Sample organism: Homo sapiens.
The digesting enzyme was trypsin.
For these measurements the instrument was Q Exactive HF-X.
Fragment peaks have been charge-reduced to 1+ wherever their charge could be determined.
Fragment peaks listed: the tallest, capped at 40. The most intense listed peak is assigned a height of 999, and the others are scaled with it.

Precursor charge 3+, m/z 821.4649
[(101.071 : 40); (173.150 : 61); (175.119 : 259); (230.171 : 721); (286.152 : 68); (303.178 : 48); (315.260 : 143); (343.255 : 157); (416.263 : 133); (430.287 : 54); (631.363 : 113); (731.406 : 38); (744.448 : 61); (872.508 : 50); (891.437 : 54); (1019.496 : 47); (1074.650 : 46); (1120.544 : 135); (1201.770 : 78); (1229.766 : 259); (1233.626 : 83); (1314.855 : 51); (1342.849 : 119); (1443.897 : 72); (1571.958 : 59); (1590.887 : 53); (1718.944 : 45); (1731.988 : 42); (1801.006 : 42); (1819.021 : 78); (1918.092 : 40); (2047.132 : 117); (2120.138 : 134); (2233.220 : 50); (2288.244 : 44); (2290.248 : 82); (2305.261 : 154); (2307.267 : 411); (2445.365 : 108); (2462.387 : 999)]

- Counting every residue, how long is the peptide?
  Residues: 17.

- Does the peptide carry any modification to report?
  Yes. The peptide carries the following: a TMT 6/10/11-plex tag on the N-terminus, a TMT 6/10/11-plex tag on K7 and carbamidomethylation on C11.

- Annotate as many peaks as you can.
  y1 +R = 175.119, y2 +Q = 303.178, y3 +I = 416.263, y6 +SVE = 731.406, y7 +C[+57.0215] = 891.437, y8 +Q = 1019.496, y9 +T = 1120.544, y10 +I = 1233.626, y11 +K[+229.1629] = 1590.887, y12 +Q = 1718.944, y16 = 2120.138, b1 +[+229.1629]-I = 343.255, b2 +S = 430.287, b4 +SN = 631.363, b5 +I = 744.448, b6 +Q = 872.508, b7 +K[+229.1629] = 1229.766, b8 +I = 1342.849, b9 +T = 1443.897, b10 +Q = 1571.958, b11 +C[+57.0215] = 1731.988, b12 +S = 1819.021, b13 +V = 1918.092, b14 +E = 2047.132, y2-NH3 = 286.152, b12-H2O = 1801.006, a1 = 315.260, a7 = 1201.770, a8 = 1314.855, parent = 2462.387, imm. Q = 101.071, cleaved tag = 230.171

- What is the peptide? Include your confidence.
  #1 [+229.1629]-ISSNIQK[+229.1629]ITQC[+57.0215]SVEIQR (prob. 99%)

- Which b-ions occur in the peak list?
  b1, b2, b4, b5, b6, b7, b8, b9, b10, b11, b12, b13 and b14.